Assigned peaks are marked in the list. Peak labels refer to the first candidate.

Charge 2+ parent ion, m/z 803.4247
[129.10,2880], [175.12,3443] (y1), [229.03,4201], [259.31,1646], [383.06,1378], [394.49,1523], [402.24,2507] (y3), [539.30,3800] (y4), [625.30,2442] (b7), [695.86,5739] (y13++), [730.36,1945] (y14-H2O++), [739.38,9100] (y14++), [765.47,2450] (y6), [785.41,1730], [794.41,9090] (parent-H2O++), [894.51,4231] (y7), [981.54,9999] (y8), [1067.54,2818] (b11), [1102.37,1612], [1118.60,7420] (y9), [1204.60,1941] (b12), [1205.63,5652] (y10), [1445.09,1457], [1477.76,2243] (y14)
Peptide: KSGGASHSELIHNLR (firm, 99%)
Chemical formula: C67H112N24O22
Calculated mass: 1604.8383 Da
Mass error: -2.1 ppm
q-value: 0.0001
Protein's organism: Homo sapiens
Neutral mass: 1604.835 Da

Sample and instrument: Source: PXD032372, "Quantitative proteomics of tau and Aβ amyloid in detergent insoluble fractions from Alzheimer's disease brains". In terms of species, the sample is from Homo sapiens. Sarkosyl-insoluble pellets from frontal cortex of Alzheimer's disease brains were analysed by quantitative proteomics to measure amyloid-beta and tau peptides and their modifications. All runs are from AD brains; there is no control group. Sample conditions: material: frontal cortex; clinical group: Alzheimer's disease. Digestion enzyme: Lys-N. Which instrument and fragmentation? Orbitrap Eclipse and HCD.